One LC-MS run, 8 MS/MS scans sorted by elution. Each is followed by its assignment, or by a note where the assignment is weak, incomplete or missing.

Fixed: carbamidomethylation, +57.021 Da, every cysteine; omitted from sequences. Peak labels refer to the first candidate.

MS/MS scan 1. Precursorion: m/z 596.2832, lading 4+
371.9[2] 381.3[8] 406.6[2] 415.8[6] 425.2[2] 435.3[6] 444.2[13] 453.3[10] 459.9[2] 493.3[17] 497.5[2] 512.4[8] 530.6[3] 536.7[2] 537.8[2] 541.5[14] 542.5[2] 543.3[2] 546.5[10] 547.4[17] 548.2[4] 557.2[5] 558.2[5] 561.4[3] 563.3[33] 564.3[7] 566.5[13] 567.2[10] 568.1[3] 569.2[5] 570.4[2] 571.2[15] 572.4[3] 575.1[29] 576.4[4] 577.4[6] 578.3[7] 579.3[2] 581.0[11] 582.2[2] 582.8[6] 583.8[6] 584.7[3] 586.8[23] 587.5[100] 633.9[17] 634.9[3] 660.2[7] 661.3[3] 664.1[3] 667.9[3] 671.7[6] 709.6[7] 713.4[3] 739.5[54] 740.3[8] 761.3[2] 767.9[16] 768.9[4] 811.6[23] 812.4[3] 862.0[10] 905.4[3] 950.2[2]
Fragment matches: 713.4: y6, 739.5: y14++, 767.9: y15++, 512.4: y15+++, 811.6: y16++, 541.5: y16+++, 862.0: y17++, 575.1: y17+++, 561.4: b5, 660.2: b6, 761.3: b7, 381.3: b7++, 905.4: b9, 453.3: b9++, 661.3: b6 13C
Putative peptide: DKTESVTSGPLSPEGSPSKS[Phospho]PSK (very low); DKTESVTSGPLSPEGS[Phospho]PSKSPSK (very low); DKTESVTSGPLSPEGSPS[Phospho]KSPSK (very low); DKTESVTSGPLS[Phospho]PEGSPSKSPSK (very low)
Localization is not certain.

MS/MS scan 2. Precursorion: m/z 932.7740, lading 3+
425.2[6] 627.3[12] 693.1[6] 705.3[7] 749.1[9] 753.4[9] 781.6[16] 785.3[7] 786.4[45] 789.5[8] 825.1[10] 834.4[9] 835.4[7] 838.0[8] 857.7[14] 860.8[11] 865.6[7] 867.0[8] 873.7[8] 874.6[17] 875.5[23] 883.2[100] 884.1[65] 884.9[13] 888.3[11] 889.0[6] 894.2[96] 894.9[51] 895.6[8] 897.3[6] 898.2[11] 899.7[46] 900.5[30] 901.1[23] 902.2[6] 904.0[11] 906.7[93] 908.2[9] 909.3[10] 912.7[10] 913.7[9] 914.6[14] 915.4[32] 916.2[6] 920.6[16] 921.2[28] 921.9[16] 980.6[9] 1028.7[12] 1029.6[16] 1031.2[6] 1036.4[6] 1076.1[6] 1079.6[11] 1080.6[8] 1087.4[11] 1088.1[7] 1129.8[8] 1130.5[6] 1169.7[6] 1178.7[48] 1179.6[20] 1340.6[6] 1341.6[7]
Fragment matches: 627.3: y6, 785.3: y8, 781.6: y16++, 838.0: y17++, 1079.6: y21++, 1178.7: y23++, 786.4: y23+++, 867.0: b16++, 1169.7: y23-H2O++, 1036.4: b21-H3PO4++, 921.9: b18-H3PO4++ or y18++, 1129.8: y23-H3PO4++ or y22++
Putative peptide: QPSQPTTSQS[Phospho]LGQLQAHAASAPGSNPR (low); QPSQPTTS[Phospho]QSLGQLQAHAASAPGSNPR (very low); QPSQPTT[Phospho]SQSLGQLQAHAASAPGSNPR (very low)
Localization is not certain.

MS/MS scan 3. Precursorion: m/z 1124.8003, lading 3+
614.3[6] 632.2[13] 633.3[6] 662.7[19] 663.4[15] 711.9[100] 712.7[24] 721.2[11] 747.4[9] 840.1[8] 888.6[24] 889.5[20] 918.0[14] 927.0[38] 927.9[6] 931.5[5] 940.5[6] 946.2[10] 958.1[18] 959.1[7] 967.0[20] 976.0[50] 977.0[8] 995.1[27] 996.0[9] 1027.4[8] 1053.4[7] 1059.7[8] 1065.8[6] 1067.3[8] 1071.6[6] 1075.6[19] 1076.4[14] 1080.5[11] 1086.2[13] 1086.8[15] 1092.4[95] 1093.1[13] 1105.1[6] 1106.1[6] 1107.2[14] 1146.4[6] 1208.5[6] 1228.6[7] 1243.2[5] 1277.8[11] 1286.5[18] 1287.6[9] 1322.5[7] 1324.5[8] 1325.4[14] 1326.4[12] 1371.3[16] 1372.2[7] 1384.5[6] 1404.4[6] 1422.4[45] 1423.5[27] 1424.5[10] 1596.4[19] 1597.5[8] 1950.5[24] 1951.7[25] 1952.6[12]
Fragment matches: 721.2: y7, 1228.6: y12, 1325.4: y13, 663.4: y13++, 1422.4: y14, 711.9: y14++, 747.4: y15++, 888.6: y18++, 995.1: y20++, 1371.3: y28++, 632.2: b6, 1146.4: b12, 1384.5: b14, 1596.4: b16, 940.5: b19++, 1950.5: b20, 976.0: b20++, 1324.5: y14-H3PO4, 1404.4: y14-H2O, 662.7: y14-H3PO4++, 840.1: y18-H3PO4++, 1286.5: b14-H3PO4, 927.0: b20-H3PO4++, 967.0: b20-H2O++, 1277.8: b27-H3PO4++, 946.2: y19++ or y20-H3PO4++, 1092.4: precursor-H3PO4+++, 633.3: b6 13C, 1287.6: b14-H3PO4 13C, 1423.5: y14 13C, 1597.5: b16 13C, 1951.7: b20 13C
Putative peptide: SSTEARPGTSTAGT[Phospho]PDGPEAPPGPDAS[Phospho]PDASFGK (very low); SSTEARPGTS[Phospho]TAGTPDGPEAPPGPDAS[Phospho]PDASFGK (very low); SSTEARPGT[Phospho]STAGTPDGPEAPPGPDAS[Phospho]PDASFGK (very low); SSTEARPGTST[Phospho]AGTPDGPEAPPGPDAS[Phospho]PDASFGK (very low)
Localization is not certain.

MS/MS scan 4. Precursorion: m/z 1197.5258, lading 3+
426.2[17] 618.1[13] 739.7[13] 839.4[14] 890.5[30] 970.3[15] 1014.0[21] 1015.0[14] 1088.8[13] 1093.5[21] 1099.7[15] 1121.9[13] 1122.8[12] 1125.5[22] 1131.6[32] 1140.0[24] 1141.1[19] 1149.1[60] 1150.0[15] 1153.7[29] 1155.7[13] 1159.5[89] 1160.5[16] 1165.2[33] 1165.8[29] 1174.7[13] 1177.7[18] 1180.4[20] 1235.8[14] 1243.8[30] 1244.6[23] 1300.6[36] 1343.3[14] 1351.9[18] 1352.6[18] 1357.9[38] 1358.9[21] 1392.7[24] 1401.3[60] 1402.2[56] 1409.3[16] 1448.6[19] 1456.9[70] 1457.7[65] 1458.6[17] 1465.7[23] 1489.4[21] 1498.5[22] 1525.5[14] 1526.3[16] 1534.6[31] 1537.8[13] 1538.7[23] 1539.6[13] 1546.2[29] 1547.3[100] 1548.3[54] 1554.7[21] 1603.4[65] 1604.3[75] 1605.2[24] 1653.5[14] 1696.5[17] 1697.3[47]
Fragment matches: 426.2: y4, 890.5: y8, 618.1: y11++, 739.7: y14++, 839.4: y16++, 970.3: y18++, 1121.9: y21++, 1243.8: y23++, 1357.9: y25++, 1401.3: y26++, 1603.4: y29++, 1696.5: y31++, 1131.6: y31+++, 1534.6: b29-H3PO4++, 1537.8: y28-H2O++ or a14, 1165.2: precursor-H3PO4+++
Putative peptide: AQSVLYQSDLDESESCTAEDGATSRPLSS[Phospho]PPGR (low); AQSVLYQSDLDESESCTAEDGATSRPLS[Phospho]SPPGR (very low); AQSVLYQSDLDESESCTAEDGATS[Phospho]RPLSSPPGR (very low)
Localization is not certain.

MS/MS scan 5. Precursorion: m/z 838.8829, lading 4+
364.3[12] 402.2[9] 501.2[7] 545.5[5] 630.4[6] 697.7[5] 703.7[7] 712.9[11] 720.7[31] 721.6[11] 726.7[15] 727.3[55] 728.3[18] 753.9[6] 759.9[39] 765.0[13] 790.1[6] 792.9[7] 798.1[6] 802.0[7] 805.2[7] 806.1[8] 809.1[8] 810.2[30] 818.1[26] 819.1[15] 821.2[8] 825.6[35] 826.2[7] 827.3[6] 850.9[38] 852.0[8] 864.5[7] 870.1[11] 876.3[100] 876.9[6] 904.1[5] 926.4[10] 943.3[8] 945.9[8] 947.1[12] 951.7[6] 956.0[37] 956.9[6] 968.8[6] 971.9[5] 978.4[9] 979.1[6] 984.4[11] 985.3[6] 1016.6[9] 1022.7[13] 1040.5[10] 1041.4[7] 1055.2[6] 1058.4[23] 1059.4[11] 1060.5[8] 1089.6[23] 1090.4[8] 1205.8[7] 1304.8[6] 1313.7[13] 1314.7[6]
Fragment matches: 402.2: y3, 501.2: y4, 630.4: y5, 727.3: y6, 364.3: y6++, 943.3: y8, 1058.4: y9, 876.3: b9, 765.0: b14++, 850.9: b16++, 956.0: b18++, 1055.2: b20++, 1313.7: b25++, 926.4: y8-NH3, 1040.5: y9-H2O, 818.1: y15-H2O++, 802.0: b16-H3PO4++, 1089.6: b21-H2O++, 728.3: y6 13C, 1059.4: y9 13C
Putative peptide: LDGETASDSES[Phospho]RAETAPLPTSVDDTPEVLNR (low); LDGETAS[Phospho]DSESRAETAPLPTSVDDTPEVLNR (very low); LDGET[Phospho]ASDSESRAETAPLPTSVDDTPEVLNR (very low); LDGETASDS[Phospho]ESRAETAPLPTSVDDTPEVLNR (very low)
Localization is not certain.

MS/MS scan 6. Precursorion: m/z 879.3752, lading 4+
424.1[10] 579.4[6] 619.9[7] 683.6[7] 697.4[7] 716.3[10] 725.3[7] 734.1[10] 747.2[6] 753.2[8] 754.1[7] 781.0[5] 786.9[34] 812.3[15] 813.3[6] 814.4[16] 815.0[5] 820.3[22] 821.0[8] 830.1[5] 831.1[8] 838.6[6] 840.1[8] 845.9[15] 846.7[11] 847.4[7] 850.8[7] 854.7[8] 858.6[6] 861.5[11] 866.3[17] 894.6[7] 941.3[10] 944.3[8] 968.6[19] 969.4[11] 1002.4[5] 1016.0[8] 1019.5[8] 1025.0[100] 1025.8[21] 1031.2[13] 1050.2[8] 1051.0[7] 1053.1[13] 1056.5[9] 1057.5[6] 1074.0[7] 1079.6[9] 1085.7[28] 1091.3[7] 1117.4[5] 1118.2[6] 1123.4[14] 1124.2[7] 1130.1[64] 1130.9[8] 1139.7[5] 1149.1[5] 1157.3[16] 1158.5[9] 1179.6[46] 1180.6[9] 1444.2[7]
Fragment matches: 424.1: y3, 697.4: y5, 812.3: y6, 941.3: y7, 1157.3: y9, 1031.2: b10, 968.6: b17++, 1025.0: b18++, 1130.1: b20++, 1179.6: b21++, 786.9: b21+++, 820.3: b22+++, 1085.7: b28+++, 1123.4: b29+++, 813.3: y6 13C, 1158.5: y9 13C
Putative peptide: HSAESSTSEDNS[Phospho]PEHPYLPLVTDEDSWYNK (fairly high); HSAESSTSEDNSPEHPY[Phospho]LPLVTDEDSWYNK (very low)
Localization is not certain.
Mods: phosphorylation on S12 | Precursor error: +5.5 ppm

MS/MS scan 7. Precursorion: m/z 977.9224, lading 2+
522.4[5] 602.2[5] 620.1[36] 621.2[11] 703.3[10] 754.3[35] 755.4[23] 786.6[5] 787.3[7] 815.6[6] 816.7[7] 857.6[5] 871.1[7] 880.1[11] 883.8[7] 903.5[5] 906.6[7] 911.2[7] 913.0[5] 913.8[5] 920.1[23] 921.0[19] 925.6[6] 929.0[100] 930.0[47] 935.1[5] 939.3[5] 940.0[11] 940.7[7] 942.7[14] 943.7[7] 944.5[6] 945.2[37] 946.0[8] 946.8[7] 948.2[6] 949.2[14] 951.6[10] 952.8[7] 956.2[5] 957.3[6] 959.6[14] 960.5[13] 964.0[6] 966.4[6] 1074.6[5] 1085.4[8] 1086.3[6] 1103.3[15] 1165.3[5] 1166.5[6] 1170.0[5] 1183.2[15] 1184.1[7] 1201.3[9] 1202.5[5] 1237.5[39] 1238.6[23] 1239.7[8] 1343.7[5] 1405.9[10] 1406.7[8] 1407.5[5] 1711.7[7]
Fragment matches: 754.3: y6, 1237.5: y11, 1405.9: y13, 703.3: y13++, 1201.3: b12, 1711.7: b16, 620.1: b7-H3PO4, 1103.3: b12-H3PO4, 1183.2: b12-H2O, 929.0: precursor-H3PO4++, 621.2: b7-H3PO4 13C, 1184.1: b12-H2O 13C, 1238.6: y11 13C, 1406.7: y13 13C
Putative peptide: S[Phospho]GSAS[Phospho]PAPGDTLPWNLPK (medium); SGS[Phospho]AS[Phospho]PAPGDTLPWNLPK (very low); S[Phospho]GS[Phospho]ASPAPGDTLPWNLPK (very low)
Localization is not certain.

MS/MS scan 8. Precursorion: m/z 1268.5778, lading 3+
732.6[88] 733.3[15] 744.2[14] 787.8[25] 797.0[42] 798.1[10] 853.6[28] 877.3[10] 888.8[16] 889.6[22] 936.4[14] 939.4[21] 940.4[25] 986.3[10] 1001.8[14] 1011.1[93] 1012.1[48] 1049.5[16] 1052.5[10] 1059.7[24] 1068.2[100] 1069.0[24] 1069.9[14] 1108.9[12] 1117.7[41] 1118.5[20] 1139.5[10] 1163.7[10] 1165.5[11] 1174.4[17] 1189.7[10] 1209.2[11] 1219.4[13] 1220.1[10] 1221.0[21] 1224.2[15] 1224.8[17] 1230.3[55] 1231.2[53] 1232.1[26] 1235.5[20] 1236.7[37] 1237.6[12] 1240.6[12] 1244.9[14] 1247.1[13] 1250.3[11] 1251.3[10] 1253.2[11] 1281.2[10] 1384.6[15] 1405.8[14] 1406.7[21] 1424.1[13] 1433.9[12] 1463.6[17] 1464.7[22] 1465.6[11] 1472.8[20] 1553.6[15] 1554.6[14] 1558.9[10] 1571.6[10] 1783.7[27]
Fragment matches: 936.4: y8, 1463.6: y13, 732.6: y13++, 797.0: y14++, 853.6: y15++, 1011.1: y18++, 1068.2: y19++, 1117.7: y20++, 1174.4: y21++, 1783.7: b15, 1553.6: b13-NH3, 1554.6: b13-NH3 13C
Putative peptide: ELEQM[Oxidation]DVS[Phospho]SEVNIVNPFALEPTTLDNEDSDTKK (low); ELEQM[Oxidation]DVSS[Phospho]EVNIVNPFALEPTTLDNEDSDTKK (low)
Localization is not certain.

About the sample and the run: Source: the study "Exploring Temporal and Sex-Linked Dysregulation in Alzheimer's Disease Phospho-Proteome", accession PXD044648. The sample comes from Mus musculus. Global hippocampal phosphoproteome profiling of the 5XFAD familial Alzheimer's disease mouse model versus wild-type mice across three ages (three, six and nine months) with equal numbers of males and females. These runs belong to the nine-month time point. Proteins were digested with trypsin. MS/MS on LTQ Orbitrap Elite, fragmentation by CID. Fragment tolerance: 0.5 m/z.